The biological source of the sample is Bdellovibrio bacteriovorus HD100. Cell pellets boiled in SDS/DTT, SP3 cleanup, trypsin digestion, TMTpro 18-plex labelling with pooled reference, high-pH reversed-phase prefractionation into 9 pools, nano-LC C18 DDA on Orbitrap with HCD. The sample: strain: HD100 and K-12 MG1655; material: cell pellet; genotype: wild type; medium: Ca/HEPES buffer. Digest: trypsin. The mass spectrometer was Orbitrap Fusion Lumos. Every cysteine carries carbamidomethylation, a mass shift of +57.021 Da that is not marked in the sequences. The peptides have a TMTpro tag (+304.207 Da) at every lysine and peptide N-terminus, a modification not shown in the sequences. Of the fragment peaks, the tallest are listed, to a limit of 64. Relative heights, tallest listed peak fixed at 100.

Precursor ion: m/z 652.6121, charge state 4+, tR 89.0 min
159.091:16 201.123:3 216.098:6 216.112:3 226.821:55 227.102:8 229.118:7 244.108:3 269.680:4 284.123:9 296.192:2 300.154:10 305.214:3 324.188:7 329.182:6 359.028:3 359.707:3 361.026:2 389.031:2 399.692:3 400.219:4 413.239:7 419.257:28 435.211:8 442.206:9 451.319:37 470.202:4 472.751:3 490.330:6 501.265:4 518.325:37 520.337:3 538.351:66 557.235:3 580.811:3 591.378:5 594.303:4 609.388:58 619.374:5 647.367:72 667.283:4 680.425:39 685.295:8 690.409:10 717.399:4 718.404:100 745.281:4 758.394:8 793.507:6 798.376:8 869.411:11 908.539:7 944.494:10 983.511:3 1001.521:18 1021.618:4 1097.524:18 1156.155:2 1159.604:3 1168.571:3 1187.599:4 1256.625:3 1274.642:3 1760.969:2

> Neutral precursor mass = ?
Applying (m/z − 1.00728) × 4 yields 2606.419 Da.

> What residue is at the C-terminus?
That is lysine (K).

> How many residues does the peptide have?
The peptide is 19 residues long.

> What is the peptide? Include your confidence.
NVEAPEGWSQLAIDIAASK [99%]

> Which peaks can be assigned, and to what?
718.404 -> b4, 647.367 -> b3, 538.351 -> y2, 609.388 -> y3, 680.425 -> y4, 518.325 -> b2, 451.319 -> y1, 419.257 -> b1, 1001.521 -> b7, 159.091 -> immonium W, 944.494 -> b6, 690.409 -> a4, 300.154 -> internal VEA, 284.123 -> internal PEG, 685.295 -> internal PEGWSQ, 227.102 -> internal PE, 413.239 -> internal LAID, 908.539 -> y6, 229.118 -> internal VE, 490.330 -> a2, 216.098 -> internal SQ, 329.182 -> internal SQL, 793.507 -> y5, 619.374 -> a3, 591.378 -> y3-H2O, 470.202 -> internal PEGW, 400.219 -> internal SQLA, 1187.599 -> b8, 269.680 -> y2²⁺, 1021.618 -> y7, 1256.625 -> b9-H2O, 244.108 -> internal GW, 1159.604 -> a8, 1274.642 -> b9, 983.511 -> b7-H2O, 557.235 -> internal PEGWS, 305.214 -> intact tag, 201.123 -> internal VE-CO, 520.337 -> y2-H2O, 216.112 -> internal GW-CO, 296.192 -> y3-H2O²⁺

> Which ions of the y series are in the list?
y1, y2, y3, y4, y5, y6 and y7.

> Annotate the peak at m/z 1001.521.
mz=1001.521; ion=b7; description=the first 7 residues (NVEAPEG), charge 1+

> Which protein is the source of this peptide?
Vitamin B12-dependent ribonucleotide reductase (nrdJ, Q6MNP6), residues 45 to 63.

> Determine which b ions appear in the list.
b1, b2, b3, b4, b6, b7, b8 and b9.